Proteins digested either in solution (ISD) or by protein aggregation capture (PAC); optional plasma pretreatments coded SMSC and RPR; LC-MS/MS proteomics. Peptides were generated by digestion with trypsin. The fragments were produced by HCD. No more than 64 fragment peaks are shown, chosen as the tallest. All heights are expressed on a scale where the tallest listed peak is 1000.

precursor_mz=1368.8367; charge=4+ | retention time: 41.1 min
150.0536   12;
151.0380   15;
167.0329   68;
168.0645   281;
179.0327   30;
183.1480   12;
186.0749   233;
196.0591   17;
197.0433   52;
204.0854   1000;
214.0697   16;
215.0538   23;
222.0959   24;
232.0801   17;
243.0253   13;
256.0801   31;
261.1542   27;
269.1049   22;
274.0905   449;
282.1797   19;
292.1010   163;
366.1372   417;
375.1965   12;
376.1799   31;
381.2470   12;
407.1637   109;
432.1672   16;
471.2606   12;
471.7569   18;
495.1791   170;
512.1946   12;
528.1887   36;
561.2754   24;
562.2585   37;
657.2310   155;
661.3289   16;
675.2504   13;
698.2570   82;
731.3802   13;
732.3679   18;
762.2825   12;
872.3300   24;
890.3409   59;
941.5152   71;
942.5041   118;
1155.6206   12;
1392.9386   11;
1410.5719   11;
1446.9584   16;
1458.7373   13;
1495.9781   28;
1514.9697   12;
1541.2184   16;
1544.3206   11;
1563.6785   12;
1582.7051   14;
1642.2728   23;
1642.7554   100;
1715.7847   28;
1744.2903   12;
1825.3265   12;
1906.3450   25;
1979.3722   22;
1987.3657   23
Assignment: no peptide assigned